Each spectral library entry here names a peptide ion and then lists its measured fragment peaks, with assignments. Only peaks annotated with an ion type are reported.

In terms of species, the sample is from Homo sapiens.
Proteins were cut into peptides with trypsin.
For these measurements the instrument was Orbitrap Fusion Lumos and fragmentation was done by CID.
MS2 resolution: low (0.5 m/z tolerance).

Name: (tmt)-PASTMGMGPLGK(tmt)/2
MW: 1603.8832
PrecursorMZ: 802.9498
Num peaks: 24
376.40 16 y1+
398.29 25 b2+
433.35 35 y2+
485.33 22 b3+
568.45 12 b4-H2O+
586.40 30 b4+
643.55 51 y4+
699.56 15 b5-H2O+
700.59 100 y5+
717.49 40 b5+
774.52 43 b6+
794.05 42 p-H2O++
831.59 24 y6+
877.55 20 a7+
888.66 82 y7+
905.53 65 b7+
962.55 46 b8+
1019.69 54 y8+
1120.72 40 y9+
1154.60 14 b10-H2O+
1172.69 34 b10+
1207.73 51 y10+
1229.72 20 b11+
1278.74 13 y11+
ID confidence: very strong, 99%

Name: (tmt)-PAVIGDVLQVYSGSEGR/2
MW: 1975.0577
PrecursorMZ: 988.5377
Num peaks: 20
370.27 16 a2+
398.28 46 b2+
497.44 69 b3+
498.38 19 b3+ iso1
610.48 45 b4+
611.57 18 b4+ iso1
755.40 23 y7+
756.47 13 y7+ iso1
782.55 100 b6+
783.55 59 b6+ iso1
854.51 19 y8+
881.68 31 b7+
882.65 22 b7+ iso1
994.65 14 b8+
1095.64 18 y10+
1122.82 15 b9+
1194.72 58 y11+
1221.90 22 b10+
1366.76 44 y13+
1479.83 34 y14+
ID confidence: very strong, 99%

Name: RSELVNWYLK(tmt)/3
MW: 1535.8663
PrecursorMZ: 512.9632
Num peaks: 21
159.13 4 imm W
245.24 6 y2++
326.85 12 y3++
376.39 71 y1+
377.36 3 y1+ iso1
419.89 11 y4++
434.56 10 b7-H2O++
443.35 38 b7++
476.88 8 y5++
486.39 5 b4+
489.42 100 y2+
490.45 6 y2+ iso1
507.29 10 p-H2O+++
524.82 29 b8++
581.35 62 b9++
585.40 10 b5+
652.46 27 y3+
699.47 19 b6+
885.51 26 b7+
886.51 4 b7+ iso1
1048.61 8 b8+
ID confidence: very strong, 99%

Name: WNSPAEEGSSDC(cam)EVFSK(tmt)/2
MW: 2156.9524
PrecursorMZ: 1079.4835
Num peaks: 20
376.28 10 y1+
463.31 22 y2+
610.42 35 y3+
611.47 16 y3+ iso1
667.33 6 b6-H2O+
668.20 8 b6-NH3+
709.50 13 y4+
797.38 10 b7-NH3+
802.27 9 y12++
838.56 7 y5+
929.92 100 y15++
998.65 18 y6+
1113.64 15 y7+
1114.63 13 y7+ iso1
1200.67 21 y8+
1287.73 15 y9+
1344.75 40 y10+
1456.68 7 y11-NH3+
1473.70 16 y11+
1602.84 10 y12+
ID confidence: very strong, 99%